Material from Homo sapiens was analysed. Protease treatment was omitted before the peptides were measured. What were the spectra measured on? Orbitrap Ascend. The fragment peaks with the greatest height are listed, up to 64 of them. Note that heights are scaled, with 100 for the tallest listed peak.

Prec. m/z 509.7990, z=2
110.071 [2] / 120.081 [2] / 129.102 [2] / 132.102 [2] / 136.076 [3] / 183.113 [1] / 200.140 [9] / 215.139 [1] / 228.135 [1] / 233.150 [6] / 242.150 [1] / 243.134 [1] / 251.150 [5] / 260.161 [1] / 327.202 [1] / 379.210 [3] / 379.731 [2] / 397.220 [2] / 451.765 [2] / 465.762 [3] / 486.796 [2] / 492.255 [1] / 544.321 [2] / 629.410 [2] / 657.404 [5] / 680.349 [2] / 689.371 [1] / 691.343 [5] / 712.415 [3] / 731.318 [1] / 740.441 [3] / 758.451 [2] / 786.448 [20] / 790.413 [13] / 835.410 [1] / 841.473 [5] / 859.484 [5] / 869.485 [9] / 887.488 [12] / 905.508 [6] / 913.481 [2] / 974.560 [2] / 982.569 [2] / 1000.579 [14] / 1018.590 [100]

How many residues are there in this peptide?
9 residues in total.

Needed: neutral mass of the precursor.
Using (m/z − 1.00728) × 2, the mass is 1017.583 Da.

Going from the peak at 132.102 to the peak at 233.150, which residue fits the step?
Here the gap is 101.048, a match for threonine (T) with its residue mass of 101.048.

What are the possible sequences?
TSRKALETL
Confidence: firm
Not ruled out: nothing close

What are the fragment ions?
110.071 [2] [?] / 120.081 [2] [?] / 129.102 [2] [?] / 132.102 [2] [y1] / 136.076 [3] [?] / 183.113 [1] [?] / 200.140 [9] [?] / 215.139 [1] [y2-H2O] / 228.135 [1] [?] / 233.150 [6] [y2] / 242.150 [1] [?] / 243.134 [1] [?] / 251.150 [5] [?] / 260.161 [1] [?] / 327.202 [1] [?] / 379.210 [3] [?] / 379.731 [2] [?] / 397.220 [2] [?] / 451.765 [2] [?] / 465.762 [3] [?] / 486.796 [2] [?] / 492.255 [1] [?] / 544.321 [2] [b5] / 629.410 [2] [a6] / 657.404 [5] [b6] / 680.349 [2] [?] / 689.371 [1] [?] / 691.343 [5] [?] / 712.415 [3] [?] / 731.318 [1] [?] / 740.441 [3] [?] / 758.451 [2] [a7] / 786.448 [20] [b7] / 790.413 [13] [?] / 835.410 [1] [?] / 841.473 [5] [?] / 859.484 [5] [?] / 869.485 [9] [b8-H2O] / 887.488 [12] [b8] / 905.508 [6] [?] / 913.481 [2] [?] / 974.560 [2] [?] / 982.569 [2] [?] / 1000.579 [14] [?] / 1018.590 [100] [prec]

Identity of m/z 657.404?
The ion at m/z 657.404 is b6, corresponding to the first 6 residues (TSRKAL), charge 1+.